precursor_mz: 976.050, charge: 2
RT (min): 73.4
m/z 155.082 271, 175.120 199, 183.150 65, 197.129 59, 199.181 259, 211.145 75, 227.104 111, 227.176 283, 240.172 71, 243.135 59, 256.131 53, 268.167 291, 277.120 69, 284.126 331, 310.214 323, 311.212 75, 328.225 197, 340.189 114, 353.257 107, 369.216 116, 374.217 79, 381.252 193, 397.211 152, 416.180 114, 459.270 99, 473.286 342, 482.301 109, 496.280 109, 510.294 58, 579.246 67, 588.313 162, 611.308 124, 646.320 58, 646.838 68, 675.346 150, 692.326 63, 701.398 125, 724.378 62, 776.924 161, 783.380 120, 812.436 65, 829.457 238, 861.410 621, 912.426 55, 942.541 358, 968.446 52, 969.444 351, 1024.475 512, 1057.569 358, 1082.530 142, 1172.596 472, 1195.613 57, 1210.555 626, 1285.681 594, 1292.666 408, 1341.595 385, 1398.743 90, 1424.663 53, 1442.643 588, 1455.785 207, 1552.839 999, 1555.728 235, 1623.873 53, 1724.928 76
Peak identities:
- 175.120: y(1) +R
- 374.217: y(3) +QA
- 473.286: y(4) +V
- 588.313: y(5) +D
- 701.398: y(6) +L
- 829.457: y(7) +Q
- 942.541: y(8) +I
- 1057.569: y(9) +D
- 1172.596: y(10) +D
- 1285.681: y(11) +L
- 1455.785: y(13) +GI
- 1552.839: y(14) +P
- 776.924: y(14)²⁺
- 1623.873: y(15) +A
- 812.436: y(15)²⁺
- 1724.928: y(16) +T
- 227.176: b(2) +IL
- 328.225: b(3) +T
- 310.214: b(3)-H2O
- 381.252: b(4)-H2O
- 199.181: a(2)
- 155.082: internal PG
- 268.167: internal PGI
- 496.280: internal PGILD
- 611.308: internal PGILDD
Best match: ILTAPGILDDIQLDVQAR
Conf.: 0.99
Formula: C86H147N23O28
Monoisotopic mass: 1950.0786 Da
Intensity explained: 50%
Precursor neutral mass: 1950.085 Da
Peptide ends: one end was not made by the enzyme

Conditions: Origin (species): Zalophus californianus. Proteomics of cerebrospinal fluid from stranded California sea lions to find candidate biomarkers of domoic acid toxicosis. Animals were grouped as acute toxicosis (n=8), chronic toxicosis (n=19) or no toxicosis (n=13), with 40 post-mortem CSF samples analysed label-free. The sample: material: cerebrospinal fluid; setting: stranded animals in rehabilitation, collected post-mortem. The proteins had been digested by trypsin. Instrument of acquisition: Orbitrap Fusion Lumos.